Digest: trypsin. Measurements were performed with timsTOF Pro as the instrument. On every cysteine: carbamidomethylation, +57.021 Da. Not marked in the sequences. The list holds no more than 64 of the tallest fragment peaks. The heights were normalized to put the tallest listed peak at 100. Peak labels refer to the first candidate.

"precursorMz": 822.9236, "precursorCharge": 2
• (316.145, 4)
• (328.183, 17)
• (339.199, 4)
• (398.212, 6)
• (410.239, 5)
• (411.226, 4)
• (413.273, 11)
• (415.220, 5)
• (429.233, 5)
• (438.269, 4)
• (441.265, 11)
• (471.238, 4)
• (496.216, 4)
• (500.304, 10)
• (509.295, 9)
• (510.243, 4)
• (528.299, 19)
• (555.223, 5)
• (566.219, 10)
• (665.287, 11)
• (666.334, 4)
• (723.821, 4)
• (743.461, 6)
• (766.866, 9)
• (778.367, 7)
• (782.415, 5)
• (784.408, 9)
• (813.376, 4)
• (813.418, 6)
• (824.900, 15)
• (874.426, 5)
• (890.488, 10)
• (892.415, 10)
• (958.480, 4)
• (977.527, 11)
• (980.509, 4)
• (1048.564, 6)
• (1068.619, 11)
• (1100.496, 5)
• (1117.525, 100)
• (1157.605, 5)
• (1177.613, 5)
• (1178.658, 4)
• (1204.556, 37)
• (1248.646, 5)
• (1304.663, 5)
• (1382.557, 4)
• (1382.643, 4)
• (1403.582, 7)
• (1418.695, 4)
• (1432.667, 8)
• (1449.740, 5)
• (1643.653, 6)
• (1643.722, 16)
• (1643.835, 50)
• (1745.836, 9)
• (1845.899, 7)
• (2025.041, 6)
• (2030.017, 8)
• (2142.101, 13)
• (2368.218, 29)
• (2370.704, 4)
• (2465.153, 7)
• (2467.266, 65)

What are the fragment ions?
- 1117.525: y(10)
- 1204.556: y(11)
- 528.299: b(5)
- 328.183: b(3)
- 665.287: y(6)
- 441.265: b(4)
- 413.273: a(4)
- 892.415: y(8)
- 500.304: a(5)
- 566.219: y(5)
- 1432.667: y(13)
- 778.367: y(7)
- 1177.613: b(11)-NH3
- 1100.496: y(10)-NH3

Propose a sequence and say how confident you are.
  LVDLSPQNLVDCSGK | high, 90%

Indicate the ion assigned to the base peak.
m/z 1117.525 = y(10); the last 10 residues (PQNLVDCSGK), charge 1+.

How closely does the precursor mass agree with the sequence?
m/z (calc) = 822.9167; error = +8.4 ppm.

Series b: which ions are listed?
b3, b4 and b5.